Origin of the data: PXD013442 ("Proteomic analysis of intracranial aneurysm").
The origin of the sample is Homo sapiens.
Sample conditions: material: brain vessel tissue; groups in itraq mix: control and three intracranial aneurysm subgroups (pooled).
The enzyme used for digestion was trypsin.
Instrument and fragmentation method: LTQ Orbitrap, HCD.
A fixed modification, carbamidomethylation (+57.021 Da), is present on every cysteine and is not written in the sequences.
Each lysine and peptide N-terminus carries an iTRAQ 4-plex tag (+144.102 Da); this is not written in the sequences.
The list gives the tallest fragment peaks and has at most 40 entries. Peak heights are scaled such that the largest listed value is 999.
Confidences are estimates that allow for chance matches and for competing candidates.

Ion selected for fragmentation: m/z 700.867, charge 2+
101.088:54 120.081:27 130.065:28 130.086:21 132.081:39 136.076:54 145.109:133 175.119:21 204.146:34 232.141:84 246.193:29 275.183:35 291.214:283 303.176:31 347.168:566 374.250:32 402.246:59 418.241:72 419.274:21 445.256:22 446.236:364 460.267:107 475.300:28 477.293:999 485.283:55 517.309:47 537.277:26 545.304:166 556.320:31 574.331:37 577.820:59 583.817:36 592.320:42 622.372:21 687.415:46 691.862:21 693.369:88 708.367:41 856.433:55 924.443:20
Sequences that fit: {"SDVVYTDWK": 0.99}
Modifications: only the fixed ones
Calculated mass: 1399.7227 Da
Explained intensity: 81%
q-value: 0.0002
Taxon: Homo sapiens
Measured neutral mass: 1399.719 Da
Order not shown by the fragments: none
Fragment matches: 291.214 -> y1; 477.293 -> y2; 592.320 -> y3; 693.369 -> y4; 856.433 -> y5; 232.141 -> b1; 347.168 -> b2; 446.236 -> b3; 545.304 -> b4; 708.367 -> b5; 924.443 -> b7; 460.267 -> y2-NH3; 204.146 -> a1; 418.241 -> a3; 517.309 -> a4; 691.862 -> parent-H2O++; 136.076 -> Y immonium; 145.109 -> intact tag